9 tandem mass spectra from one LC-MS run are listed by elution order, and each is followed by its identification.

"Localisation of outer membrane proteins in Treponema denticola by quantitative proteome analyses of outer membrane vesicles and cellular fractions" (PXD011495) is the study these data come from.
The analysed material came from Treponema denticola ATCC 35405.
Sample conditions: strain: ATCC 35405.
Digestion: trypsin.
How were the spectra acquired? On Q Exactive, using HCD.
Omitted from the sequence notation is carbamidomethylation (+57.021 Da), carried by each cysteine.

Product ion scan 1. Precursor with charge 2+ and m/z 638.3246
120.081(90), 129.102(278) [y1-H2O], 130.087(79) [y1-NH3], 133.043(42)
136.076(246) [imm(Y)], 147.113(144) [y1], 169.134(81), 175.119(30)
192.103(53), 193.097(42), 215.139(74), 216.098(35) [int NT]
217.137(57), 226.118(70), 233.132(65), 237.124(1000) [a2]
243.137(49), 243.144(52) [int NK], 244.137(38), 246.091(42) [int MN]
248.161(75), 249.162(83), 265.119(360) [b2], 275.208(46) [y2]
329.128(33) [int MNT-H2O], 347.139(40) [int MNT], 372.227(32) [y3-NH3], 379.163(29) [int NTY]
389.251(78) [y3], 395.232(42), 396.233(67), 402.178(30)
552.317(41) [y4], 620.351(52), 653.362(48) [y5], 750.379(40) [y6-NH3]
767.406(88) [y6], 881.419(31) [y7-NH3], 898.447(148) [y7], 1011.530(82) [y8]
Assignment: TYIMNTYNKK
Confidence: 0.99
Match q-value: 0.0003
Order not fixed by the main ion series: T1-Y2

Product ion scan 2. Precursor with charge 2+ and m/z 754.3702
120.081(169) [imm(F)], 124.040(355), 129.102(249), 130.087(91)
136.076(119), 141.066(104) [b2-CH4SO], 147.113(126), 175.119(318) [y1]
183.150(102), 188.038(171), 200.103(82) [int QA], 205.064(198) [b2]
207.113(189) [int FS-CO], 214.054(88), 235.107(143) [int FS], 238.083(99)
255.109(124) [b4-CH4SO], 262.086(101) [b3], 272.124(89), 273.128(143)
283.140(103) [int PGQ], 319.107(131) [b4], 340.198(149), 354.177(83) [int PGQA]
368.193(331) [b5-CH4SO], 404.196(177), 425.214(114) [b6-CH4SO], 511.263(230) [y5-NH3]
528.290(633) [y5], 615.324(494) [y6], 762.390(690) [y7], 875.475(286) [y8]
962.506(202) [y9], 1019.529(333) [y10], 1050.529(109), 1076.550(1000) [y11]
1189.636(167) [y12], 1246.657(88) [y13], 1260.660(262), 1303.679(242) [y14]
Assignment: GM[+15.9949]GGLGGSIFSPGQAR
Confidence: 0.99
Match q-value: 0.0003
Order not fixed by the main ion series: G1-M2, P12-A15

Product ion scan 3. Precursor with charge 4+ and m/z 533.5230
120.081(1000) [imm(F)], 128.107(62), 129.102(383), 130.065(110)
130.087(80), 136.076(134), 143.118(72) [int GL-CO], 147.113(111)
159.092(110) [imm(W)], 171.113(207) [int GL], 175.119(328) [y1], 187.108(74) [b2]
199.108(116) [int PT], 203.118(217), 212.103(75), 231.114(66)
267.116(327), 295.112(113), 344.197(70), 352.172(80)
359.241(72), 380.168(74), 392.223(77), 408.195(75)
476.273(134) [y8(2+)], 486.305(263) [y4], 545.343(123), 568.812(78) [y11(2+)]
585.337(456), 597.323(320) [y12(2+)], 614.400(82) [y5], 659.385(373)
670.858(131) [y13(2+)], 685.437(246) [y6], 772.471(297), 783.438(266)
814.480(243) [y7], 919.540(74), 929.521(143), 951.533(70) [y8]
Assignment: VSM[+15.9949]TWGLFGGGAHEAKPTLR
Confidence: 0.99
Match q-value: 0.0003
Order not fixed by the main ion series: V1-S2, M3-L7, G10-A12, P17-L19

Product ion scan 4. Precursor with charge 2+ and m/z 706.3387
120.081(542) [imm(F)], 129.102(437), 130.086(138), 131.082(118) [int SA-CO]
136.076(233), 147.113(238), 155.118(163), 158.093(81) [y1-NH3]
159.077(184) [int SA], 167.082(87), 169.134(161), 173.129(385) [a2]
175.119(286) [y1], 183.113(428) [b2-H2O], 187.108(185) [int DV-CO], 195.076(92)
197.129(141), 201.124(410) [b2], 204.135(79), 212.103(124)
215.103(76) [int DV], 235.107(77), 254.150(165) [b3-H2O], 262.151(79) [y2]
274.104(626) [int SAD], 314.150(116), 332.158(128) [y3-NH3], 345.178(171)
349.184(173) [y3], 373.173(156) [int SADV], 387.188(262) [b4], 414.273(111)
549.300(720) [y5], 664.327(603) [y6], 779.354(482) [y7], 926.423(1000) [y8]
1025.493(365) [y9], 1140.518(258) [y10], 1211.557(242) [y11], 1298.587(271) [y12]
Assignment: ISADVFDDSISSR
Confidence: 0.99
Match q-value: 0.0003
Order not fixed by the main ion series: S9-I10

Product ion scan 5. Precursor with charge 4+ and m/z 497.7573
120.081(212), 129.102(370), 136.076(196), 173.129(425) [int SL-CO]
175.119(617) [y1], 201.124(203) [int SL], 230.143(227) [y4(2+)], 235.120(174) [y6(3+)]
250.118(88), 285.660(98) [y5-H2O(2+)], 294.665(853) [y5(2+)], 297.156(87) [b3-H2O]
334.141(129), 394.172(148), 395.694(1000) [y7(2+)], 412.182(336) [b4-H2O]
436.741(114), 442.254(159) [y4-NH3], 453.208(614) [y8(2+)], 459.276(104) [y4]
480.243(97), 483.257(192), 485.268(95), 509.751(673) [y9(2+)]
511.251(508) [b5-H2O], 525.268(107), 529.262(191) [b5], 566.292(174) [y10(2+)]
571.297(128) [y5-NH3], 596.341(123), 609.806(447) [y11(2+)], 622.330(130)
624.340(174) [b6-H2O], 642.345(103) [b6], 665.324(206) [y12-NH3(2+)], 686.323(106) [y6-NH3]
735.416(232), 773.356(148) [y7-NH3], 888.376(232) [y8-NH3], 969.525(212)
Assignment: EGKDVLQSLLDSDEGARR
Confidence: 0.99
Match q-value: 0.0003
Order not fixed by the main ion series: E1-V5, G15-R17

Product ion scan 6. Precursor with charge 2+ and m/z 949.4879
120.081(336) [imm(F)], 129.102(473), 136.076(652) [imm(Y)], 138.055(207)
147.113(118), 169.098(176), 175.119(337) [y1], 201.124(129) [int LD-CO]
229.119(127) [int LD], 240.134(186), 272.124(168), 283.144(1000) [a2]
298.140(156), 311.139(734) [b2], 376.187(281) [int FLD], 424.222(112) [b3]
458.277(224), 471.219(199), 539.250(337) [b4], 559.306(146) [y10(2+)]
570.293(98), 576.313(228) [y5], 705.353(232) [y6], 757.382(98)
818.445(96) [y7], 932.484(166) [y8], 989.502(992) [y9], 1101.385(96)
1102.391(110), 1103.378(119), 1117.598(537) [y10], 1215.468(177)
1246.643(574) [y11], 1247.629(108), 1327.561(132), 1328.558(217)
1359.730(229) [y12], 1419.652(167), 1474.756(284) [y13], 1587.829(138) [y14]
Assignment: YFLDIEKGNIETNVSR
Confidence: 0.99
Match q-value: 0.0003
Order not fixed by the main ion series: Y1-F2, T12-S15

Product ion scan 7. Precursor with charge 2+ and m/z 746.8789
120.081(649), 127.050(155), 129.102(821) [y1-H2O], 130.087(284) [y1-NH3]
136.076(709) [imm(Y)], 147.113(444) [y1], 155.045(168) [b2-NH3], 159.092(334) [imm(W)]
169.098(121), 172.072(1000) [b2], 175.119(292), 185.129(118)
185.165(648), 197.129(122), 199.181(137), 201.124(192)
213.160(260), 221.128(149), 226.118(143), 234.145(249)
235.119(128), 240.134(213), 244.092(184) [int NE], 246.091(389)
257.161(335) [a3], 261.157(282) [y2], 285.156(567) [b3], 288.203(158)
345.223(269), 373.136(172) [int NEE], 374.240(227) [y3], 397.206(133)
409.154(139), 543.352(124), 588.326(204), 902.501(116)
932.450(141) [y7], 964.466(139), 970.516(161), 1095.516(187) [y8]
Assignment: GNIIYWNEELNK
Confidence: 0.99
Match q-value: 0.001
Order not fixed by the main ion series: G1-N2, W6-E9

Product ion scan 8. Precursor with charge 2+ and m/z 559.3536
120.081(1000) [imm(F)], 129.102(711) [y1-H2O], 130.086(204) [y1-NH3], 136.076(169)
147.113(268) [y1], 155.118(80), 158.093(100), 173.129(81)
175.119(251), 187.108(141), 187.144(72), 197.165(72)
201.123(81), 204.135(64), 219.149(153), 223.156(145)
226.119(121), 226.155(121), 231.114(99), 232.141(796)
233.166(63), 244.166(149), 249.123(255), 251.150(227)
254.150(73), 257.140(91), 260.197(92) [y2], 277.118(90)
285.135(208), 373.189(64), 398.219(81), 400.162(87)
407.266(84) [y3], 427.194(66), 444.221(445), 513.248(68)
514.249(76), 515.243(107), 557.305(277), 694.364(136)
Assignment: KLADIGLFLK
Confidence: 0.90
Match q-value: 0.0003
Order not fixed by the main ion series: K1-L7

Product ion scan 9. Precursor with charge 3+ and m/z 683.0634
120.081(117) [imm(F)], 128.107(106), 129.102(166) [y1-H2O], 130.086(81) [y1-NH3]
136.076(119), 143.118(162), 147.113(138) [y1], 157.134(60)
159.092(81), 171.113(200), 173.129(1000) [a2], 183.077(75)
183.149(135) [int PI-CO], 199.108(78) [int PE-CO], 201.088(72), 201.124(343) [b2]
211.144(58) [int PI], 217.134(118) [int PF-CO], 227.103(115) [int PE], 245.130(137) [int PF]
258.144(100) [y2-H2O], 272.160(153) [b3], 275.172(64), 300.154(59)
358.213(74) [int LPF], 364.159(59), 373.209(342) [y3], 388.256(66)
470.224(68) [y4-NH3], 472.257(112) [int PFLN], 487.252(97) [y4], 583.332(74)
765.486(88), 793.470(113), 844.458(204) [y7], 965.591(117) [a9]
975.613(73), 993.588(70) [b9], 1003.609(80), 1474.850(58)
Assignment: SIALQNRPIPLPFLNPEK
Confidence: 0.90
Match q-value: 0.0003
Order not fixed by the main ion series: S1-I2, L4-I9, P10-L11, P12-L14, P16-E17